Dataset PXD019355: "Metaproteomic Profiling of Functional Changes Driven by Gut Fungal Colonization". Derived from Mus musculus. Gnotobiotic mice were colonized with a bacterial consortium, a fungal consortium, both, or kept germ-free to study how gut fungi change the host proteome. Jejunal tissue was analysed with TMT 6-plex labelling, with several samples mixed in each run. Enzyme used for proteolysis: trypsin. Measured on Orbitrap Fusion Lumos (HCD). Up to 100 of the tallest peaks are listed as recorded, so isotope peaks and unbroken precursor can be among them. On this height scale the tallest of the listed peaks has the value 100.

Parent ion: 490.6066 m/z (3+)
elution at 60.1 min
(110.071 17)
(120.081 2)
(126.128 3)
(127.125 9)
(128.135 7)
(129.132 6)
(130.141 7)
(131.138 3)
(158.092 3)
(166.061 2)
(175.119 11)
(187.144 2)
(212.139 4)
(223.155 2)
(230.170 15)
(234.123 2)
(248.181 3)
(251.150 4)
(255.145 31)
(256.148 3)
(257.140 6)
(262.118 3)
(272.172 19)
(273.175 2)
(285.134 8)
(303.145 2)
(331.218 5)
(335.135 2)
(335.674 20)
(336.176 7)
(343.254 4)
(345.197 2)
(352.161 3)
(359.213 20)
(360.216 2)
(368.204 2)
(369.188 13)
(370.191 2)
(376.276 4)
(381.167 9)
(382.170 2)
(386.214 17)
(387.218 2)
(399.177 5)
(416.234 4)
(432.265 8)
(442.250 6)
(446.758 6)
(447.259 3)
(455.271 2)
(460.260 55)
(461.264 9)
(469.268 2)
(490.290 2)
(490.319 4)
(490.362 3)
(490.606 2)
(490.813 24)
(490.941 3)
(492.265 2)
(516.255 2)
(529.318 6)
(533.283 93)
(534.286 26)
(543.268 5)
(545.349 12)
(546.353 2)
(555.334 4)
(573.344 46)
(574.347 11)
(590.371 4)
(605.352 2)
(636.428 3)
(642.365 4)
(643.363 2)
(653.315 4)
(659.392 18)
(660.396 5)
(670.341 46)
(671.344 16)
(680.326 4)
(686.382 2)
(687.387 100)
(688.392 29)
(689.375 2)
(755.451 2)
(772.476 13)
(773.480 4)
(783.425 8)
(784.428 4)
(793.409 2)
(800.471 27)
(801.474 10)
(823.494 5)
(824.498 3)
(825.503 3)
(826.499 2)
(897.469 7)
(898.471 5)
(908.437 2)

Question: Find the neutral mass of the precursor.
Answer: 1468.798 Da = 3 × (m/z − 1.00728).

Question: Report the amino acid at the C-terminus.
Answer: R, that is, arginine.

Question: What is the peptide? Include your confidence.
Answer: (tmt)-ETLNLHFNPR
Est. probability: 0.99

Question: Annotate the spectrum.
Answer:
y1: 175.119
y2: 272.172
y3: 386.214
y4: 533.283
y5: 670.341
y5++: 335.674
y6: 783.425
y7: 897.469
b1: 359.213
b2: 460.260
b3: 573.344
b4: 687.387
b5: 800.471
b6++: 469.268
y1-NH3: 158.092
y2-NH3: 255.145
y3-H2O: 368.204
y3-NH3: 369.188
y4-NH3: 516.255
y5-NH3: 653.315
b2-H2O: 442.250
b3-H2O: 555.334
a1: 331.218
a2: 432.265
a3: 545.349
a4: 659.392
a5: 772.476
precursor+++: 490.606
int(LH-CO): 223.155
int(FN-CO): 234.123
int(LH): 251.150
int(HF-CO): 257.140
int(FN): 262.118
int(HF): 285.134
int(HFN): 399.177
H immonium: 110.071
F immonium: 120.081
intact tag: 230.170
reporter: 126.128
reporter: 127.125
reporter: 128.135
reporter: 129.132
reporter: 130.141
reporter: 131.138
y2-NH3 13C: 256.148
y2 13C: 273.175
y5++ 13C: 336.176
b1 13C: 360.216
y3-NH3 13C: 370.191
y3 13C: 387.218
b2 13C: 461.264
precursor+++ 13C: 490.941
y4 13C: 534.286
a3 13C: 546.353
b3 13C: 574.347
a4 13C: 660.396
y5 13C: 671.344
b4 13C: 688.392
a5 13C: 773.480
y6 13C: 784.428
b5 13C: 801.474
y7 13C: 898.471

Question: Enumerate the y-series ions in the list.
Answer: y1, y2, y3, y4, y5, y6 and y7.